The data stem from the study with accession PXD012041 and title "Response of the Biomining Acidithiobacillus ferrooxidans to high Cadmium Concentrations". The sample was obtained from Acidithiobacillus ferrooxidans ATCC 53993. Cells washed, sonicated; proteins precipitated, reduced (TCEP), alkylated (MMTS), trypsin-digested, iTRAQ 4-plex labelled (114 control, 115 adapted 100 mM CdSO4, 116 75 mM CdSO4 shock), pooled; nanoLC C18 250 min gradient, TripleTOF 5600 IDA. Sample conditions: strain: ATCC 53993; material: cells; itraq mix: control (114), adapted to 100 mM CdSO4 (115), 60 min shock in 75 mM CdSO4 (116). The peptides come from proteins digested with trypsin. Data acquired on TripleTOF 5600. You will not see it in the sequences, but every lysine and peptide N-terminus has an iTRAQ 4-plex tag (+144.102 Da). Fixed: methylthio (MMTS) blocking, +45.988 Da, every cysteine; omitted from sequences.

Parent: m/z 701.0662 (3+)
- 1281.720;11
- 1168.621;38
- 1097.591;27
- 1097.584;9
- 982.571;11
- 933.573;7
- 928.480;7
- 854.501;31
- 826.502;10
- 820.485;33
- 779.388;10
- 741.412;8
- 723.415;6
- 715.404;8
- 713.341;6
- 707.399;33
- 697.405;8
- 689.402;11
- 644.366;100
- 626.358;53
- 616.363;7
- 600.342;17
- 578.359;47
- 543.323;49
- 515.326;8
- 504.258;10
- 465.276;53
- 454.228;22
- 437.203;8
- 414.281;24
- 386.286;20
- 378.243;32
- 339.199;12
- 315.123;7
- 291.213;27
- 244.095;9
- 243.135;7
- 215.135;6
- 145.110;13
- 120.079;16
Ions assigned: 291.213 (y1), 378.243 (y2), 465.276 (y3), 578.359 (y4), 707.399 (y5), 820.485 (y6), 933.573 (y7), 414.281 (b3), 543.323 (b4), 644.366 (b5), 741.412 (b6), 854.501 (b7), 982.571 (b8), 1097.591 (b9), 1168.621 (b10), 1281.720 (b11), 689.402 (y5-H2O), 626.358 (b5-H2O), 723.415 (b6-H2O), 386.286 (a3), 515.326 (a4), 339.199 (internal PLQ), 454.228 (internal PLQD), 145.110 (intact tag)
Rank 1: VGLETPLQDAILEISSK (prob. 0.99)
Elemental formula: C88[13C]6H161N21[15N]2O30; Theoretical neutral mass: 2100.1922 Da; Precursor mass error: -7.3 ppm; Explained intensity: 82%; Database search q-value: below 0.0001; Protein match: KpsF/GutQ family sugar-phosphate isomerase (DN052_11400, A0A2W1K330); Position in protein: 218-234; Stretches of unproven order: V1-L3